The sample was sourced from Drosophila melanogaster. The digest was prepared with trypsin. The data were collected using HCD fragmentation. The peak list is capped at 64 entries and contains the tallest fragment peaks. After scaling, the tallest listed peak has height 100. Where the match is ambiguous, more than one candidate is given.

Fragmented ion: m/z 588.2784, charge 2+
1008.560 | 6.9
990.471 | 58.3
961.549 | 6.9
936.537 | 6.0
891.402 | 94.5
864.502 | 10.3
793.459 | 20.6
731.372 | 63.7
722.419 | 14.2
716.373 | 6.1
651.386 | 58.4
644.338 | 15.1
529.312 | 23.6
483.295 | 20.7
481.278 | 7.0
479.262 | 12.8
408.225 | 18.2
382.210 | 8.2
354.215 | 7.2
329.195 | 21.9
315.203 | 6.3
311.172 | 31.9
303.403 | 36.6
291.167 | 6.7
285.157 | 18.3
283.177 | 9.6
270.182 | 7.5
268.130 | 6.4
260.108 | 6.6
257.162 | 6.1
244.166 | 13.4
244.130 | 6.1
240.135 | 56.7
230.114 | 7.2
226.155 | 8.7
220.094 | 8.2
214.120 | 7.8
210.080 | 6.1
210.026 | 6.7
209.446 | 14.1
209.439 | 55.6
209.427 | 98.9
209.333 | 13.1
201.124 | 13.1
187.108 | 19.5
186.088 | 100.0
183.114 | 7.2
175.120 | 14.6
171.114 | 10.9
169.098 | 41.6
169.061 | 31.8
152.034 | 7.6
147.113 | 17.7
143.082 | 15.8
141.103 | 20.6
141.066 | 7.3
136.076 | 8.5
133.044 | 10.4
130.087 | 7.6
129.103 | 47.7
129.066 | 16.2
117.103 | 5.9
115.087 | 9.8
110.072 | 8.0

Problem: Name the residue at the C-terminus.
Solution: Arginine, R.

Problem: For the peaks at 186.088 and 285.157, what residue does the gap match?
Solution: Measured gap 99.069 versus residue mass 99.068: a match to valine (V).

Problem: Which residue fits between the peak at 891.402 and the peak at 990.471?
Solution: That is a gap of 99.069, so it matches valine (V) (residue mass 99.068).

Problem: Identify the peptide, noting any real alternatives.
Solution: GQVC[+57.0215]SDSIGPR (prob. 0.99)

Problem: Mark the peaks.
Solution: b2 at 186.088; y8 at 891.402; y7 at 731.372; y9 at 990.471; b2-NH3 at 169.061; y5 at 529.312; y3 at 329.195; b3 at 285.157; y6 at 644.338; y1 at 175.120; immonium C(cam) at 133.044; b3-NH3 at 268.130; a3 at 257.162

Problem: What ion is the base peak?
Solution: mz=186.088; ion=b2; description=the first 2 residues (GQ), charge 1+